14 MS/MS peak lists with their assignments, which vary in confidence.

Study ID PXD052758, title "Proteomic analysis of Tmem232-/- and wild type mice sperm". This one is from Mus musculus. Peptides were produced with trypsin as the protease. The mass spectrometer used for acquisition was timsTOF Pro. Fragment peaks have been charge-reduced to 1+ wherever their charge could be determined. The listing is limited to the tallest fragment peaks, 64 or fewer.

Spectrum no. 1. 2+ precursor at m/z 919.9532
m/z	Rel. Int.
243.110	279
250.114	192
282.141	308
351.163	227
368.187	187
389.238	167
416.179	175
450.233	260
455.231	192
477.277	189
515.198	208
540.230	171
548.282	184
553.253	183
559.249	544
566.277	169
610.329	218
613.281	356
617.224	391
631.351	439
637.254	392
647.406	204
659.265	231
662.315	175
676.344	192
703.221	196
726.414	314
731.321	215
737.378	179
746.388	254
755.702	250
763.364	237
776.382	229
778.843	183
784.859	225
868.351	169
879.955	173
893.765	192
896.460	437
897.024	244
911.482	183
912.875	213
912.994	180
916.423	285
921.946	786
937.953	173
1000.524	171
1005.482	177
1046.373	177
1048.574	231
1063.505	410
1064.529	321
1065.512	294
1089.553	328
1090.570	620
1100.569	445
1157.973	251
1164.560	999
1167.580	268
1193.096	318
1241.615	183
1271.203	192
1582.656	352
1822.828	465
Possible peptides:
#1 QVANYVTGM[+15.9949]IN[+0.9840]GNTAIR (very low)
Precursor neutral mass: 1837.892 Da
What each peak is:
- b3-NH3, 282.141
- b5-NH3, 559.249
- y6, 631.351
- y7, 746.388
- b7, 776.382
- y10, 1063.505
- y11-CH4SO, 1100.569
- y11, 1164.560

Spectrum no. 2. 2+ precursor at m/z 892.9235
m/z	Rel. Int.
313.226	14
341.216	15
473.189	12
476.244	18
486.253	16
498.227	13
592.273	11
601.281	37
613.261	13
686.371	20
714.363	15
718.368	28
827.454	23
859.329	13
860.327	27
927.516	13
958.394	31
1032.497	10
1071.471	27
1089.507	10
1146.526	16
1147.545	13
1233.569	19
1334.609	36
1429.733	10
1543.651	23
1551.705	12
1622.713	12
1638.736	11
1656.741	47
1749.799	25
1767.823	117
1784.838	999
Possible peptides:
#1 KLEDDILVMDDQNSK plus a sodium ion in place of a proton (+21.982 Da), site not determined (high)
Precursor neutral mass: 1783.832 Da
What each peak is:
- y4, 476.244
- b4, 486.253
- b5, 601.281
- a6, 686.371
- b6, 714.363
- b7, 827.454
- y7, 859.329
- y8, 958.394
- y9, 1071.471
- y13, 1543.651
- b13, 1551.705
- b14, 1638.736
- y14, 1656.741
- parent, 1784.838

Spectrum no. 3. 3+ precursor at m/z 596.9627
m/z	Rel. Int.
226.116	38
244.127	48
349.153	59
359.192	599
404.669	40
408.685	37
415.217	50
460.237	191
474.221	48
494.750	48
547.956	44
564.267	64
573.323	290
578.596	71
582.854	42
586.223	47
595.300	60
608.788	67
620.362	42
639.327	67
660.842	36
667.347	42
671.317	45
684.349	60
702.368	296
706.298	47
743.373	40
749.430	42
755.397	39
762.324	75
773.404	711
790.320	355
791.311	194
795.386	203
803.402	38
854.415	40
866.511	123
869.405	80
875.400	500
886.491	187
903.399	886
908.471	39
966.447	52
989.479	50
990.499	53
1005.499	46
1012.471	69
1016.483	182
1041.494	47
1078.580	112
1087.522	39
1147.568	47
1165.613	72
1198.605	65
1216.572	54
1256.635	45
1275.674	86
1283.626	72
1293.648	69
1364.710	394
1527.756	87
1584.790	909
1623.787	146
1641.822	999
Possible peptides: no peptide assigned
Precursor neutral mass: 1787.866 Da

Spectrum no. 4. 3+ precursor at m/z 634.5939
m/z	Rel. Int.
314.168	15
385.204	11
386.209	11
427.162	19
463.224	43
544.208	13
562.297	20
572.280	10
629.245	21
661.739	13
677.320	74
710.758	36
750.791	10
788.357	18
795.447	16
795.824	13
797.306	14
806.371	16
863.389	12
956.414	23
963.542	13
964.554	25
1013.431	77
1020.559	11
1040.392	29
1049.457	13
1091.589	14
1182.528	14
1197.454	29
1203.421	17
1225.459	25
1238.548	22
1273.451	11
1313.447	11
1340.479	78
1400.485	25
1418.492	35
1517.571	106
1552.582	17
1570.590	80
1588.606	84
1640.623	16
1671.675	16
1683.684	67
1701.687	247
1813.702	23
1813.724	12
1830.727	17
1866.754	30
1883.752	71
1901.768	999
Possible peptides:
#1 AELAVSEDGEGEDVSNSR + a calcium ion in place of two protons (+37.947 Da) (site open) (high)
Precursor neutral mass: 1900.760 Da
What each peak is:
- b3, 314.168
- b4, 385.204
- y4, 463.224
- y5, 562.297
- y6, 677.320
- y7-H2O, 788.357
- y7, 806.371
- y8, 863.389
- y10, 1049.457
- a12, 1197.454
- b12, 1225.459
- y12-H2O, 1313.447
- b13, 1340.479
- y13-H2O, 1400.485
- y13, 1418.492
- y14, 1517.571
- y15-H2O, 1570.590
- y15, 1588.606
- b16, 1640.623
- y16-H2O, 1683.684
- y16, 1701.687
- y17-NH3, 1813.702
- y17, 1830.727
- parent, 1901.768

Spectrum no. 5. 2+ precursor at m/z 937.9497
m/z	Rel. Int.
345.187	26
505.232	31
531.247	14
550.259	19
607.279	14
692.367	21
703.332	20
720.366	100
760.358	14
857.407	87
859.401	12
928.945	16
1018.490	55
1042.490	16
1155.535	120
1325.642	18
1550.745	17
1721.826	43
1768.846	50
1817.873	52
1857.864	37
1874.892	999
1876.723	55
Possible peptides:
#1 GPP[+15.9949]GPQGLP[+15.9949]GQPGTAGEP[+15.9949]GR (moderate)
Precursor neutral mass: 1873.885 Da
What each peak is:
- y3, 345.187
- y5, 531.247
- b6, 550.259
- b7, 607.279
- a8, 692.367
- y7, 703.332
- b8, 720.366
- y8, 760.358
- y9, 857.407
- parent-H2O(2+), 928.945
- b11, 1018.490
- y11, 1042.490
- y12, 1155.535
- y14, 1325.642
- y16, 1550.745
- y19, 1817.873
- parent, 1874.892

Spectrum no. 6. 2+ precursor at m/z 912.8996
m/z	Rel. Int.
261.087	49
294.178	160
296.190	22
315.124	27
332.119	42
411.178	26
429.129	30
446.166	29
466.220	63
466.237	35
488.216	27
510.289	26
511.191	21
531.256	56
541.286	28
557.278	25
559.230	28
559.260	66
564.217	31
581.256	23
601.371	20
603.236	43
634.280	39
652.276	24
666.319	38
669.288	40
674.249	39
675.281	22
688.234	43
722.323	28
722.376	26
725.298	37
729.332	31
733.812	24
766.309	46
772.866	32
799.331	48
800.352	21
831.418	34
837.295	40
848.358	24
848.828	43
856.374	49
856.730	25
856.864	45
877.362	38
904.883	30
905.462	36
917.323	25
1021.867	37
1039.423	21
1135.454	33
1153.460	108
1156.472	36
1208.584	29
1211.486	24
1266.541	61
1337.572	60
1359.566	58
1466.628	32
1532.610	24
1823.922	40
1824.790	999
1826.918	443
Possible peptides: no reliable match
Precursor neutral mass: 1823.785 Da

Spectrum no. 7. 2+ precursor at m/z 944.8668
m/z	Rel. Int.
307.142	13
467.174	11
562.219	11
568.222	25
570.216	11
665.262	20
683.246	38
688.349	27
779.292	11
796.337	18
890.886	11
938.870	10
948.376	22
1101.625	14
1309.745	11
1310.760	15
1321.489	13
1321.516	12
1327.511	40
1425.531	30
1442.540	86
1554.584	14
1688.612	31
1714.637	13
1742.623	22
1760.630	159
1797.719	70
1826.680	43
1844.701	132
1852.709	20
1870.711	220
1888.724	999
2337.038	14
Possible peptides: no confident match
Precursor neutral mass: 1887.719 Da

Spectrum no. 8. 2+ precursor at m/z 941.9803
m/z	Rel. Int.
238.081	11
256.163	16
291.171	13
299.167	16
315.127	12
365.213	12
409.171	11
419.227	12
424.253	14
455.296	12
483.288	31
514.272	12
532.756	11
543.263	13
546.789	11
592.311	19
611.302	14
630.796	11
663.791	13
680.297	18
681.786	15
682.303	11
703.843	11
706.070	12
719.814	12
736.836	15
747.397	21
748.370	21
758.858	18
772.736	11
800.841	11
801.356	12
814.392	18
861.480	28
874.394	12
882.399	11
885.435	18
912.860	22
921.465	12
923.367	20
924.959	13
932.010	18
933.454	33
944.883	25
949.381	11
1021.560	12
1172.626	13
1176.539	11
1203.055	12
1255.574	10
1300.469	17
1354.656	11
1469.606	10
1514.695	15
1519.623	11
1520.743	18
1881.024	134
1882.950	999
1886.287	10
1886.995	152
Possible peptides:
#1 LAALNPESNTSGLDIFAK and a sodium ion in place of a proton (+21.982 Da), position not fixed by the fragments (low)
Precursor neutral mass: 1881.946 Da
What each peak is:
- b3, 256.163
- y3, 365.213
- a5, 455.296
- b5, 483.288
- y15(2+), 814.392
- y17(2+), 885.435
- parent-NH3(2+), 933.454
- y14, 1514.695

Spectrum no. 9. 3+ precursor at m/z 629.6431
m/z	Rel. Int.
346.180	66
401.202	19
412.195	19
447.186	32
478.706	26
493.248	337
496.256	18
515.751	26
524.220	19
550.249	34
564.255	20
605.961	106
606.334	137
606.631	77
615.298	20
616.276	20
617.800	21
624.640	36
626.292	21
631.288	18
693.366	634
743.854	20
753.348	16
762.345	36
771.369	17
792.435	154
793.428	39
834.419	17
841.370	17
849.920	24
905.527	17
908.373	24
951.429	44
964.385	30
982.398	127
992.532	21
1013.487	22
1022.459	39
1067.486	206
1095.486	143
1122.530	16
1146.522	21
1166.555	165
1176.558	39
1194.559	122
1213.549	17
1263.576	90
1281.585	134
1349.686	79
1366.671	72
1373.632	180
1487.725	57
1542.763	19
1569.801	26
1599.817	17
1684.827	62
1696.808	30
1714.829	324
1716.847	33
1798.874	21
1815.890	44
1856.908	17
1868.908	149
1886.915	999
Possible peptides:
#1 ATDLLLDDSLVSLFGNR with a calcium ion in place of two protons (+37.947 Da) (unlocalised) (high)
Precursor neutral mass: 1885.907 Da
What each peak is:
- y3, 346.180
- b4, 401.202
- y4, 493.248
- y16(3+), 605.961
- y5, 606.334
- y6, 693.366
- y13(2+), 743.854
- y7, 792.435
- y8, 905.527
- b9-H2O, 964.385
- b9, 982.398
- a10, 1067.486
- b10, 1095.486
- a11, 1166.555
- b11-H2O, 1176.558
- b11, 1194.559
- b12-H2O, 1263.576
- b12, 1281.585
- y12, 1373.632
- y14, 1599.817
- y15-H2O, 1696.808
- y15, 1714.829
- y16-NH3, 1798.874
- y16, 1815.890
- parent, 1886.915

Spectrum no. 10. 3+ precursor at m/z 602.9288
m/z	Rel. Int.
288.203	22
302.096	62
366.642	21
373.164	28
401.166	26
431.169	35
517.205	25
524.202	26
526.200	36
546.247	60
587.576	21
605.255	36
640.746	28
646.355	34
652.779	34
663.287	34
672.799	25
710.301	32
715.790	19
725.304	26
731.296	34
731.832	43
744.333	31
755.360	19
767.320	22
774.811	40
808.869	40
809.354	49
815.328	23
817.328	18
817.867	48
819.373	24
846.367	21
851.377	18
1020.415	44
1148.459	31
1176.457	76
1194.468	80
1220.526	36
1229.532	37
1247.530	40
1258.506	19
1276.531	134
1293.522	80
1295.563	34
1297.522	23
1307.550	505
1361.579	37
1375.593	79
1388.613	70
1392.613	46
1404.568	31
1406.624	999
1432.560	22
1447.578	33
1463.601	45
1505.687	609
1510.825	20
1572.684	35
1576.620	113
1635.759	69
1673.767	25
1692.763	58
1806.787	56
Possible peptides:
#1 DGEVVSEATQQQHEVL with a calcium ion in place of two protons (+37.947 Da) (unlocalised) (high)
Precursor neutral mass: 1805.765 Da
What each peak is:
- b3, 302.096
- b4, 401.166
- y4-H2O, 517.205
- y9(2+), 546.247
- y5, 663.287
- y13-H2O(2+), 744.333
- y14-H2O(2+), 808.869
- y14-NH3(2+), 809.354
- y14(2+), 817.867
- y15(2+), 846.367
- y10, 1220.526
- y11, 1307.550
- y12-H2O, 1388.613
- b13-NH3, 1392.613
- y12, 1406.624
- y13, 1505.687
- b14, 1576.620
- y15-H2O, 1673.767
- parent, 1806.787

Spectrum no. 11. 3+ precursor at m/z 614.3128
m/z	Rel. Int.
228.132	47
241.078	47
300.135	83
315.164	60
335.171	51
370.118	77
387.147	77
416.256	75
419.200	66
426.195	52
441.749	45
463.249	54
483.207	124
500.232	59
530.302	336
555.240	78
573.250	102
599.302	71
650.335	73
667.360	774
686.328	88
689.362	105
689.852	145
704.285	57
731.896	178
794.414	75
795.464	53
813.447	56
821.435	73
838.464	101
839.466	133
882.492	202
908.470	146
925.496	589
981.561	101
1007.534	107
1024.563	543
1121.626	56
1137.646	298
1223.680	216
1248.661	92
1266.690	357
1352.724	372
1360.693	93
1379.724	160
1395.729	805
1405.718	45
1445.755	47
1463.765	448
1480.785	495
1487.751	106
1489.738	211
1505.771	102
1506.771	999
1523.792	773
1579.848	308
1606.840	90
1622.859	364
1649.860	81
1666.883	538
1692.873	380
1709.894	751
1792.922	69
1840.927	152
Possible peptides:
#1 MSVQEEIVSK[+43.0058]HNQLR (high)
Elemental formula: C76H129N25O26S
Precursor mass error: -5.2 ppm
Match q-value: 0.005
Precursor neutral mass: 1839.917 Da
What each peak is:
- VQ internal, 228.132
- b3-H2O, 300.135
- SVQ internal, 315.164
- QEE internal, 387.147
- y3, 416.256
- y7(2+), 463.249
- QEEI internal, 500.232
- y4, 530.302
- y5-NH3, 650.335
- y5, 667.360
- y11-H2O(2+), 689.362
- y11-NH3(2+), 689.852
- b6, 704.285
- y6-NH3, 821.435
- y6, 838.464
- y7-NH3, 908.470
- y7, 925.496
- y8-NH3, 1007.534
- y8, 1024.563
- y9, 1137.646
- y10, 1266.690
- y11, 1395.729
- y12-H2O, 1505.771
- y12-NH3, 1506.771
- y12, 1523.792
- y13, 1622.859
- y14-NH3, 1692.873
- y14, 1709.894
- parent, 1840.927

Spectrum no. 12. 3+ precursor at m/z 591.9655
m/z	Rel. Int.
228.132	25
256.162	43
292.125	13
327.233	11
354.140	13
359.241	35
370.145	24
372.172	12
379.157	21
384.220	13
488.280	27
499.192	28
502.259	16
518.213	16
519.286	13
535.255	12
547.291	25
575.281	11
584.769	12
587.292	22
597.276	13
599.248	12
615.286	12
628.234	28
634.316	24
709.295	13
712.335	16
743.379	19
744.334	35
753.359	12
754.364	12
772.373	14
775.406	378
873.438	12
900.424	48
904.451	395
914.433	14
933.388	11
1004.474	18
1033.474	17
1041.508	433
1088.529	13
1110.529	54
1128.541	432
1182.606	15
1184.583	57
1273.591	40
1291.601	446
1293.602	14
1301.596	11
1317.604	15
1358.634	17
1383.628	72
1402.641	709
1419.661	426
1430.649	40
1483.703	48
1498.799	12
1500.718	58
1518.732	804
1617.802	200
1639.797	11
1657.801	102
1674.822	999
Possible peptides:
#1 VGVVQYSHEGT[-18.0106]FEAIR (moderate)
Precursor neutral mass: 1772.875 Da
What each peak is:
- VQ internal, 228.132
- b3, 256.162
- SHE internal, 354.140
- y3, 359.241
- y4, 488.280
- y7, 775.406
- y8, 904.451
- y9, 1041.508
- y10-H2O, 1110.529
- y10, 1128.541
- y11-H2O, 1273.591
- y11, 1291.601
- y12-NH3, 1402.641
- y12, 1419.661
- y13-H2O, 1500.718
- y13, 1518.732
- y14, 1617.802
- y15-NH3, 1657.801
- y15, 1674.822

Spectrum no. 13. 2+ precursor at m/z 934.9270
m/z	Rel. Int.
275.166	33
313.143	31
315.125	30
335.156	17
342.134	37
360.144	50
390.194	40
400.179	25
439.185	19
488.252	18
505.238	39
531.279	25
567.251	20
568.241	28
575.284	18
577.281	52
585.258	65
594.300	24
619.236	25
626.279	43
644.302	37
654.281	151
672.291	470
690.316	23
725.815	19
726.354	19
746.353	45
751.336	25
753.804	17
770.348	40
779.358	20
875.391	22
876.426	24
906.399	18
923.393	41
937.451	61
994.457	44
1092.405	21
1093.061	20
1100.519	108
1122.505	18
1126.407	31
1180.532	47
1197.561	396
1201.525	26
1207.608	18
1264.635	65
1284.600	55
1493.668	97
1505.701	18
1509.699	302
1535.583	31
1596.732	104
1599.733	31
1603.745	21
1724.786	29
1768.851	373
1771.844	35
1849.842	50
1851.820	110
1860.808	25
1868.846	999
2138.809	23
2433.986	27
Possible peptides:
#1 GSQSPQSPPGAQGNWN[+0.9840]QK (moderate)
#2 GSQSPQSPPGAQGN[+0.9840]WNQK (very low)
Too few site-determining ions to place the modification firmly.
Precursor neutral mass: 1867.839 Da
What each peak is under the best match:
- y2, 275.166
- b4-H2O, 342.134
- b4, 360.144
- y3, 390.194
- SQSP internal, 400.179
- b5-H2O, 439.185
- b6-H2O, 567.251
- b6-NH3, 568.241
- b6, 585.258
- b7-H2O, 654.281
- b7, 672.291
- y5, 690.316
- y14-H2O(2+), 746.353
- b8-H2O, 751.336
- y7, 875.391
- b10-NH3, 906.399
- b11, 994.457
- y10, 1100.519
- b12, 1122.505
- y11-NH3, 1180.532
- y11, 1197.561
- y12, 1284.600
- y14, 1509.699
- y15, 1596.732
- y16, 1724.786
- parent, 1868.846

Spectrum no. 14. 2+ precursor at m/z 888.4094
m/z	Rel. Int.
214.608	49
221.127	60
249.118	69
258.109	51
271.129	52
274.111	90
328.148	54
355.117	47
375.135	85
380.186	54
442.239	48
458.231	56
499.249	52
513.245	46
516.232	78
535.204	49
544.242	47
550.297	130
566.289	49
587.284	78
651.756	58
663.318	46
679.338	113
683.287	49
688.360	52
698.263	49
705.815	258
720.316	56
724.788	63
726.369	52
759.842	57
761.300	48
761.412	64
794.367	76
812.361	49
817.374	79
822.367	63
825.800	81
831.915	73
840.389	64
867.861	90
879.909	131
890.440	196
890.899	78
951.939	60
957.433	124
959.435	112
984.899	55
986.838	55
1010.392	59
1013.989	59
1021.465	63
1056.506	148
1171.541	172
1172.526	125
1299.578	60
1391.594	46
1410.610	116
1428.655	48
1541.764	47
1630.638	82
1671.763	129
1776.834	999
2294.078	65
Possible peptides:
#1 TFVQEN[+0.9840]VYDEFVER (high)
Elemental formula: C80H114N18O28
Precursor mass error: -0.4 ppm
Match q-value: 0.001
Precursor neutral mass: 1774.804 Da
What each peak is:
- a2, 221.127
- b4-H2O, 458.231
- y4, 550.297
- b5-H2O, 587.284
- y5, 679.338
- y11-H2O(2+), 705.815
- b6, 720.316
- y6, 794.367
- parent-NH3(2+), 879.909
- y7, 957.433
- y8, 1056.506
- y9, 1171.541
- y11-H2O, 1410.610
- y11, 1428.655